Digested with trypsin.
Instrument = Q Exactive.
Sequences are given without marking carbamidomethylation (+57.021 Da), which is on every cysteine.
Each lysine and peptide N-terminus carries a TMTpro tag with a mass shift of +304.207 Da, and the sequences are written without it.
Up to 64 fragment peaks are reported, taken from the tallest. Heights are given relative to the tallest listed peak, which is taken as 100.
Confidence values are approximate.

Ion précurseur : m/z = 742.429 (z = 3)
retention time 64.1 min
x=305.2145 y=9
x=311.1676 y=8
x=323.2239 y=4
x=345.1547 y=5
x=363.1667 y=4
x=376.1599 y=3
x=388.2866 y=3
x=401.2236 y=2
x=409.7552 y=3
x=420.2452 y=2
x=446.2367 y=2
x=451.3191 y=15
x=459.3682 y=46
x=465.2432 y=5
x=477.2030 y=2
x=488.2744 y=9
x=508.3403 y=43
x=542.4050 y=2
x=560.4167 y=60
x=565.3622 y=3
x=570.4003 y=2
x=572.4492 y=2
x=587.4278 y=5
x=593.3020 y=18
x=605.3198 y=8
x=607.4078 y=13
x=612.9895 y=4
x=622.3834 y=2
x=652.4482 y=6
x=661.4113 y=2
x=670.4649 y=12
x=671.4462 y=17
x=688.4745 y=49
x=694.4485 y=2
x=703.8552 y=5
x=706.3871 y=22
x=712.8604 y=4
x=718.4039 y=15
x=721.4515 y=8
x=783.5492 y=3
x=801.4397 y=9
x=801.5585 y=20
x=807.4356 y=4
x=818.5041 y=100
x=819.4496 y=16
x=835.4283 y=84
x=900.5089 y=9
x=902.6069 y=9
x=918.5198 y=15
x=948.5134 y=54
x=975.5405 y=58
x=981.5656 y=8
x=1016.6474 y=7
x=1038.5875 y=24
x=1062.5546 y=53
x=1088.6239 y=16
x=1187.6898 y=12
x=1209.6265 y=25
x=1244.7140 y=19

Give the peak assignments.
y1+ 451.3191; y2+ 508.3403; y3+ 607.4078; y4+ 721.4515; y5+ 818.5041; y5++ 409.7552; y6+ 981.5656; y7+ 1038.5875; b3+ 605.3198; b4+ 718.4039; b5+ 819.4496; b6+ 918.5198; b7+ 975.5405; b8+ 1088.6239; b9+ 1187.6898; b10+ 1244.7140; b5-H2O+ 801.4397; b6-H2O+ 900.5089; tag ion 305.2145

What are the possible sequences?
  DGQLTVGLVGYPNVGK, confident

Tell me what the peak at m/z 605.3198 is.
m/z 605.3198, ion b3+, the first 3 residues (DGQ), charge 1+.